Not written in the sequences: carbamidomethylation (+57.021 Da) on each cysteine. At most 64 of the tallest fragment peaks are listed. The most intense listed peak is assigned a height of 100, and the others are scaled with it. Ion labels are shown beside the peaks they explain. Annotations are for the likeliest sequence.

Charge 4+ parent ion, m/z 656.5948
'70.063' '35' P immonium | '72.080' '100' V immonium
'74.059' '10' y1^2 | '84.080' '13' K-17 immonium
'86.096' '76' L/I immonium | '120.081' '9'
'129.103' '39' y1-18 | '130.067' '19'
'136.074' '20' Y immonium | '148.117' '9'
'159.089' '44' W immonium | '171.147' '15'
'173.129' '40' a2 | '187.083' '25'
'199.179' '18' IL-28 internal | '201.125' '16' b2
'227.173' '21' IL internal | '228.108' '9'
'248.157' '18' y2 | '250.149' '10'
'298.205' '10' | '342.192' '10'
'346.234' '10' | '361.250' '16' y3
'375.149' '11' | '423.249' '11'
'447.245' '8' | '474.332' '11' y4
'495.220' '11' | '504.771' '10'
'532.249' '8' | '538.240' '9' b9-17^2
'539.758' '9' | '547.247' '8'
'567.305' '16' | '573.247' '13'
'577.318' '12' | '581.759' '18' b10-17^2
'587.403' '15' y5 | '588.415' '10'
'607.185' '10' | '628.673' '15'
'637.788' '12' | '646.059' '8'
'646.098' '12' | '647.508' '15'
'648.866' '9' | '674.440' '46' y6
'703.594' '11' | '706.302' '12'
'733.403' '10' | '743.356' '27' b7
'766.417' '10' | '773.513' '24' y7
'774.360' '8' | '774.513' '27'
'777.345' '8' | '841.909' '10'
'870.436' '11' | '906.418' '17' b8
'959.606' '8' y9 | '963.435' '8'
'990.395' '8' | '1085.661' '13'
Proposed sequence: SIKPDDSYWSIEDQSVVSILLTK (confidence 0.99)
Molecular formula: C118H187N27O40; Calculated monoisotopic mass: 2622.3429 Da; Intensity explained: 58%; Bonds covered: 11 of 22; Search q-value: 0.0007

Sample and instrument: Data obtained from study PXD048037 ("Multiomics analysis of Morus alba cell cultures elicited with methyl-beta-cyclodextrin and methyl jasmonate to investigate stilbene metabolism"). Organism: Morus alba. Experimental condition: material: suspension culture cells; extract: total protein, phenol extraction, tryptic digest. Protein cleavage by trypsin. Precursors were fragmented using CID; instrument: 6550 iFunnel Q-TOF LC/MS.